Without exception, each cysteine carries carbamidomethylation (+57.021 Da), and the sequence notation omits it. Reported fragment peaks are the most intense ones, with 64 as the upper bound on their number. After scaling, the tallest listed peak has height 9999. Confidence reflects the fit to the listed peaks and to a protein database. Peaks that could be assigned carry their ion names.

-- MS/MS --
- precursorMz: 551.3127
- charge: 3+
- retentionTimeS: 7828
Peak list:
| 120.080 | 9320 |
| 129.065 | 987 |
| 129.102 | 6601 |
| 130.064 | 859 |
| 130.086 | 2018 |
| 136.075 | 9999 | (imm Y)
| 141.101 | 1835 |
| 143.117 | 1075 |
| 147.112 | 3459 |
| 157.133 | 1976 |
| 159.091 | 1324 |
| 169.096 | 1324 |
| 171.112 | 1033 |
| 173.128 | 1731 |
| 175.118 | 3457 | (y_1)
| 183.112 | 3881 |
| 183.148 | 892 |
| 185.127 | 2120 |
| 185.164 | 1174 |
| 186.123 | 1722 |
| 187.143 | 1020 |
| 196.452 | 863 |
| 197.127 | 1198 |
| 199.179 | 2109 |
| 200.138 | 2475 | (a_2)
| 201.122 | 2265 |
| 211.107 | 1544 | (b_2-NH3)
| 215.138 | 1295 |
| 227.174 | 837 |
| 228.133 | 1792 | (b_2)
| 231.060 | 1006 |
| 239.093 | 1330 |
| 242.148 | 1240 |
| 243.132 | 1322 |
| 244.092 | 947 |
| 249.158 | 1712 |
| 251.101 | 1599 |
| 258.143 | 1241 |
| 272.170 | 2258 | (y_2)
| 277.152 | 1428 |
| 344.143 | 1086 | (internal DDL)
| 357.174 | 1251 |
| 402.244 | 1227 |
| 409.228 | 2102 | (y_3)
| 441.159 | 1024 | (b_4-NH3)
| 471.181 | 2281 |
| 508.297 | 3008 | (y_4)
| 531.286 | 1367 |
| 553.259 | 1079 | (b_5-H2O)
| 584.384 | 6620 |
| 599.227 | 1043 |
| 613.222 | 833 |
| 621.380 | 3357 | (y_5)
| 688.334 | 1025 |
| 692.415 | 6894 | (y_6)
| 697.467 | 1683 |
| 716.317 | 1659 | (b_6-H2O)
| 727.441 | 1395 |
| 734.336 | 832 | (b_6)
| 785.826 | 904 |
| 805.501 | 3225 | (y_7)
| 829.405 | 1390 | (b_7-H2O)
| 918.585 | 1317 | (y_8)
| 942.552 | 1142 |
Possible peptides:
* QVDDLYLIAIVHPR, probability 0.99
Mods: none
Calculated monoisotopic mass: 1650.9093 Da
Precursor mass error: +4.2 ppm
Share of listed intensity explained: 36%
Backbone bonds with an ion: 9 of 13
Protein match: m7GpppX diphosphatase (DCPS, A0A671Y491)
Species: Sparus aurata
Neutral mass: 1650.916 Da

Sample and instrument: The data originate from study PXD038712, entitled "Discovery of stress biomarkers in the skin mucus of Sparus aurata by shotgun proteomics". The analysed material came from Sparus aurata. The digest was prepared with trypsin. The experiment used Q Exactive as its mass spectrometer.